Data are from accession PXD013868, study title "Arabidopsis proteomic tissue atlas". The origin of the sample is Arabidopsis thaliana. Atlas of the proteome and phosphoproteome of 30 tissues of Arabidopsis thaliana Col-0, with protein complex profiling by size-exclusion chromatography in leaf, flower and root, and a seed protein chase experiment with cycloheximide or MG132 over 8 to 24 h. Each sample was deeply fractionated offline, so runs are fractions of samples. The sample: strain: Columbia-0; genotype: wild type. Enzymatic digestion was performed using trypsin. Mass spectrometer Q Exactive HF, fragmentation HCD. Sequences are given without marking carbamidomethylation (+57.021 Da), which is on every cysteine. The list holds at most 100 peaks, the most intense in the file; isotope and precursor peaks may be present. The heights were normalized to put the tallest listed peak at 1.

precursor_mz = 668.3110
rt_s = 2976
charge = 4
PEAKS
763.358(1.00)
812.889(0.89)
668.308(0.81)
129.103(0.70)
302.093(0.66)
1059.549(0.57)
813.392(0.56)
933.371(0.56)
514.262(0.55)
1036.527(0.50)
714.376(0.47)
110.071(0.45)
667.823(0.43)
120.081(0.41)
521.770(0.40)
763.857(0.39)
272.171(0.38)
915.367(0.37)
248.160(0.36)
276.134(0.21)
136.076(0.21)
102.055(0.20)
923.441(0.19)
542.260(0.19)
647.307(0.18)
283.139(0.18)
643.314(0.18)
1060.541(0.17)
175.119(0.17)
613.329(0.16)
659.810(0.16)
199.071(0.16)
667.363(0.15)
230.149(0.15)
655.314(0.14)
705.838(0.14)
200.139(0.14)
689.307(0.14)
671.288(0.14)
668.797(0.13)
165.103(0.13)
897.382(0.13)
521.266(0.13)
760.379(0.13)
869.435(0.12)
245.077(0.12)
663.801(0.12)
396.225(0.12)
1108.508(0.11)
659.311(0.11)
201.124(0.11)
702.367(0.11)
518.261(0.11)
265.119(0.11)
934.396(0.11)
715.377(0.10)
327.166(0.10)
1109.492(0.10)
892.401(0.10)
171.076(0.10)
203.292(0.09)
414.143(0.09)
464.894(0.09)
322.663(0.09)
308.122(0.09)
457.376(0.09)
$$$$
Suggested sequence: ESTKNEEDIVDTHANCLTVHETK (prob. 90%)
Calculated monoisotopic mass: 2669.2239 Da
Share of listed intensity explained: 54%
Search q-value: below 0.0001
Matched peaks:
  763.36 y13++
  812.89 y14++
  668.31 precursor++++
  129.10 y1-H2O
  813.39 y14++ 13C
  933.37 b8
  514.26 y4
  714.38 y6
  110.07 H immonium
  763.86 y13++ 13C
  915.37 b8-H2O
  248.16 y2
  102.06 a1
  542.26 y14+++
  613.33 y5
  199.07 b2-H2O
  230.15 y2-H2O
  655.31 y11++
  705.84 y12++
  689.31 b6
  671.29 b6-H2O
  869.44 y15++
  245.08 int ED
  663.80 precursor-H2O++++
  201.12 int TV
  715.38 y6 13C